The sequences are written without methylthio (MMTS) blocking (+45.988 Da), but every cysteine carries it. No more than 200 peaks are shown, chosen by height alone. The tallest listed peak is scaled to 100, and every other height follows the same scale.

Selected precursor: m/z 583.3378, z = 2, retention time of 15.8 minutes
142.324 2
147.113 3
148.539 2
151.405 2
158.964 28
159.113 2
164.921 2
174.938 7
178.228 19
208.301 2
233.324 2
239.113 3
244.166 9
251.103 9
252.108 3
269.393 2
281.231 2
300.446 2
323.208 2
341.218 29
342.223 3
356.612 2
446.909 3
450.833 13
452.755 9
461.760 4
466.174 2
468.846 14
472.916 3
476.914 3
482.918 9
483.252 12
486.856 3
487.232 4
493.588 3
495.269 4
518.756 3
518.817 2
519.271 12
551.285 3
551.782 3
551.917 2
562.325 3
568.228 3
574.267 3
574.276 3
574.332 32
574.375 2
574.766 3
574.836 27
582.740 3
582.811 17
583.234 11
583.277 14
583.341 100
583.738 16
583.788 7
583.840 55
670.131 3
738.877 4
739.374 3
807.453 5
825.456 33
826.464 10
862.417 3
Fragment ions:
  147.113 y1 +K
  244.166 y2 +P
  341.218 y3 +P
  518.817 y10++
  825.456 b8
  461.760 b9++ +P
  323.208 y3-H2O
  807.453 b8-H2O
  452.755 b9-H2O++
  574.332 parent-H2O++
  583.341 parent++
  342.223 y3 iso1
  574.836 parent-H2O++ iso1
  583.840 parent++ iso1
  826.464 b8 iso1
Suggested sequence: ESGGRPIKPPK
ID confidence: 98%
Modified residues: none; Monoisotopic mass: 1164.6615 Da; Precursor error: -0.4 ppm; Share of listed intensity explained: 53%; From protein: Bromodomain-containing protein 3 (Brd3, Q8K2F0); Residues: 279-289; Neutral mass: 1164.661 Da; Order not shown by the fragments: S2-K8

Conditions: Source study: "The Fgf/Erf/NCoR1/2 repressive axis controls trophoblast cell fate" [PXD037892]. The sample was prepared from Mus musculus. Experimental condition: strain: TSGFP trophoblast stem cell line; material: trophoblast stem cells; genotype: Tbl1x-3xFlag overexpression; treatment: PD0325901; dose: 3 µM; extract: anti-FLAG co-immunoprecipitation of nuclear extract, on-bead digest; method: Orbitrap Fusion Lumos. Digestion: trypsin. Peptides were fragmented with HCD.